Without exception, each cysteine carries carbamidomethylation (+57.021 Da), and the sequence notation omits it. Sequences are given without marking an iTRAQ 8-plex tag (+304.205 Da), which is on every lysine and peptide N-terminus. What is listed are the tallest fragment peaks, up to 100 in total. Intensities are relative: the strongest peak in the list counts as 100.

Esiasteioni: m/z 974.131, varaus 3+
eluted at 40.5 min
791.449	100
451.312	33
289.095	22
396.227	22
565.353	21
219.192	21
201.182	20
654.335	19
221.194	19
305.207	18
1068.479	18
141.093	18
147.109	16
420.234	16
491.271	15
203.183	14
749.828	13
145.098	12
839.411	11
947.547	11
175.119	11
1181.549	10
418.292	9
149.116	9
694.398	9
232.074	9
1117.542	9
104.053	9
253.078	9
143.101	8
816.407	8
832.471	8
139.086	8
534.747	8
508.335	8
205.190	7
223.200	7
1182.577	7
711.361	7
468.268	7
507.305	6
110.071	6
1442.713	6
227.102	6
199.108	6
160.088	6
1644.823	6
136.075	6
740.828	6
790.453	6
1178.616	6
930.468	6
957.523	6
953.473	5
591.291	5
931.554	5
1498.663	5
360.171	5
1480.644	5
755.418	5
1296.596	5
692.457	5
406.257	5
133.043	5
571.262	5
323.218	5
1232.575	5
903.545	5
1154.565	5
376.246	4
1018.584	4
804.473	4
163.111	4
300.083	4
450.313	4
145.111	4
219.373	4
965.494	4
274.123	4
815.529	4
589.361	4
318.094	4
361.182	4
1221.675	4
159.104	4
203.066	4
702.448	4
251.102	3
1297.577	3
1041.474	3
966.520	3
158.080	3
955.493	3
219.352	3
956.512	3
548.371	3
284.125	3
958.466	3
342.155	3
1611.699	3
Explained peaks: 451.312 y1, 508.335 y2, 565.353 y3, 694.398 y4, 791.449 y5, 396.227 y5 2+, 947.547 y7, 1018.584 y8, 1178.616 y9, 1041.474 y17 2+, 420.234 b1, 491.271 b2, 654.335 b3, 711.361 b4, 839.411 b5, 953.473 b6, 1068.479 b7, 1181.549 b8, 1296.596 b9, 1498.663 b11, 1480.644 b11-H2O, 1611.699 b12-H2O, 289.095 int. CAG, 104.053 immonium M, 133.043 immonium C(cam), 136.075 immonium Y
Peptide call: DAYGQNDIDDSMICAGVPEGGK
Est. probability: 0.99
Formula: C108[13C]14H194N32[15N]2O44S2
Intensity explained: 43%
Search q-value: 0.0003
Stretches of unproven order: D10-S11, M12-I13, G16-V17

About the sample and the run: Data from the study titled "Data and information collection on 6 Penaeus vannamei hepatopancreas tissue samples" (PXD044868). The biological source of the sample is Penaeus vannamei. Sample details: material: hepatopancreas; treatment: white spot syndrome virus infection; time: 12 h post infection. The peptides result from digestion with trypsin. Measured on Q Exactive HF.